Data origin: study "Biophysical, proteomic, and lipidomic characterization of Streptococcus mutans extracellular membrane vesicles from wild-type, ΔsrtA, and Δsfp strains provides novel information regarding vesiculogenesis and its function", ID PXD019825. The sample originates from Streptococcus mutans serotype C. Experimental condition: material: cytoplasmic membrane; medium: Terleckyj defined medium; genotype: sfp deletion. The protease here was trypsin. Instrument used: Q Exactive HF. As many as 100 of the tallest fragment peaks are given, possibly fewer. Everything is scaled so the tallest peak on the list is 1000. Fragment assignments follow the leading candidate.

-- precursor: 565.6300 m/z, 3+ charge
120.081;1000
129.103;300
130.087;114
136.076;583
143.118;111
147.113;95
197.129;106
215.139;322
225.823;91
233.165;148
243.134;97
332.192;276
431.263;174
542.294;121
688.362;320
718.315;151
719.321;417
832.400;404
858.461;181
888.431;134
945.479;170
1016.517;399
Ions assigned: [(120.081, "imm F"), (136.076, "imm Y"), (215.139, "a2"), (688.362, "y6"), (129.103, "y1-H2O"), (332.192, "y3"), (858.461, "y8"), (431.263, "y4"), (542.294, "b5-H2O"), (130.087, "y1-NH3"), (243.134, "b2"), (147.113, "y1")]
Peptide matches:
1. ELFIGNYGLEQVGQK (90%)
Chemical formula: C77H119N19O24
Calculated monoisotopic mass: 1693.8675 Da
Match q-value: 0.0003
Source protein: Aspartate--tRNA(Asp/Asn) ligase (aspS1, Q8DSG3)
Position in protein: 3-17
Organism: Streptococcus mutans
Order not fixed by the main ion series: E1-L2, F3-Y7, G8-L9, E10-Q11, G13-Q14